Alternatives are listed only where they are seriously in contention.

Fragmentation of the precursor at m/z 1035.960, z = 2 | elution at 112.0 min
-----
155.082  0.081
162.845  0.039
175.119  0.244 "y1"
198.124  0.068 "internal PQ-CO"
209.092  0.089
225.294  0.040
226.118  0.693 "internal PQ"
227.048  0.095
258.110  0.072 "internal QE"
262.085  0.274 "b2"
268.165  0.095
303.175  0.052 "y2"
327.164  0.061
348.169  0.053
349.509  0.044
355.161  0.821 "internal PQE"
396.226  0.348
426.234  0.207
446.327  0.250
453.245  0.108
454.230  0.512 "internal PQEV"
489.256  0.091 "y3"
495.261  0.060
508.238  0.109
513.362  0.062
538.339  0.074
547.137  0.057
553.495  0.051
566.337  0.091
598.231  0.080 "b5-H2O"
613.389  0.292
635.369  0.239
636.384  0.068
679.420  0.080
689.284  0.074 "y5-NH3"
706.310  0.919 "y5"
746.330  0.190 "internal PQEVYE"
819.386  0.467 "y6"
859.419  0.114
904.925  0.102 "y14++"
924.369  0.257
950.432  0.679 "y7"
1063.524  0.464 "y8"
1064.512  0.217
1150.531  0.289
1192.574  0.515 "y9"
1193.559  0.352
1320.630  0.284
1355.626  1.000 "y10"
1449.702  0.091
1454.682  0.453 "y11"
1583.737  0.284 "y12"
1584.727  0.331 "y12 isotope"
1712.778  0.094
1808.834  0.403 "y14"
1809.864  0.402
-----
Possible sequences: {"TC(cam)PQEVYELMLGC(cam)WQR with an M+1 precursor": "high, 85%", "TC(cam)PQ(deam)EVYELMLGC(cam)WQR": "very low, 5%"}
Elemental formula: C89H136N24O27S3
Explained intensity: 65%
Backbone bonds with an ion: 12 of 15
Species: Homo sapiens

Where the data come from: This sample is of Homo sapiens origin. Sample conditions: material: cultured cells; fraction: HILIC fraction 12. The proteins underwent trypsin digestion. Which fragmentation method? HCD.